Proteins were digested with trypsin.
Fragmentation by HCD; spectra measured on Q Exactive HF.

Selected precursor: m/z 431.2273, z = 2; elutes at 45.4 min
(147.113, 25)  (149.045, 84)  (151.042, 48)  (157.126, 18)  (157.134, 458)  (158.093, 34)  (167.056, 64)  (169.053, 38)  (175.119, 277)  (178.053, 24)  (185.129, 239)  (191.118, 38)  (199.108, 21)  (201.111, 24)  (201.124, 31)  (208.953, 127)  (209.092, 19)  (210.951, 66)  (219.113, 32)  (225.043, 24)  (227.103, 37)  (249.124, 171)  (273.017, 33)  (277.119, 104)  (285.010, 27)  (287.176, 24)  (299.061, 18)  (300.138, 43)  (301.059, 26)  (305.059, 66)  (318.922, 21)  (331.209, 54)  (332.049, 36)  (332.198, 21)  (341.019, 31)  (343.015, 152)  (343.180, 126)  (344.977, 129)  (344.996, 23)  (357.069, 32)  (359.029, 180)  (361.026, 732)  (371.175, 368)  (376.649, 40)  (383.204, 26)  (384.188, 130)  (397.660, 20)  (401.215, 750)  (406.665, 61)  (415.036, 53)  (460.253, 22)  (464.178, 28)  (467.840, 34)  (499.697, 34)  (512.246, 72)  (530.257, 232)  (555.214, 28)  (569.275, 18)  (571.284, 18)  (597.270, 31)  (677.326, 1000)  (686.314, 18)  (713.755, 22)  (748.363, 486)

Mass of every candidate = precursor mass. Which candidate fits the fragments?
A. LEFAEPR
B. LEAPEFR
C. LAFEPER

Select C (LAFEPER).

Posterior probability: 0.99
Fragment annotation:
157.134 a2
158.093 y1-NH3
175.119 y1
185.129 b2
191.118 int(AF-CO)
199.108 int(EP-CO)
209.092 int(EP-H2O)
219.113 int(AF)
227.103 int(EP)
249.124 int(FE-CO)
277.119 int(FE)
332.198 b3
383.204 y3-H2O
384.188 y3-NH3
401.215 y3
512.246 y4-H2O
530.257 y4
677.326 y5
748.363 y6